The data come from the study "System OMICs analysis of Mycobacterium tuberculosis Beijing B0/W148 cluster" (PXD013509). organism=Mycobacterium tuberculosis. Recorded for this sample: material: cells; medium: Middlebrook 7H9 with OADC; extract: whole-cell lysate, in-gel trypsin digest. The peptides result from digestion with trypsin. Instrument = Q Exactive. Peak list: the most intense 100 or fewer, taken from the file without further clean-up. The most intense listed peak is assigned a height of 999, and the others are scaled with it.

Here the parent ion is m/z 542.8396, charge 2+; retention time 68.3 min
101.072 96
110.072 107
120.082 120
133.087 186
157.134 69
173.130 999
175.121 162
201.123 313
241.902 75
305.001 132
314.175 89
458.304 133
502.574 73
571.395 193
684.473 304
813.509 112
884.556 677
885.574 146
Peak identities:
175.121,y1
458.304,y4
571.395,y5
684.473,y6
813.509,y7
884.556,y8
201.123,b2
173.130,a2
Sequence: TVAELLALVR (confidence 0.99)
Modifications: none
Observed mass: 1083.665 Da
Stretches of unproven order: T1-V2, A7-V9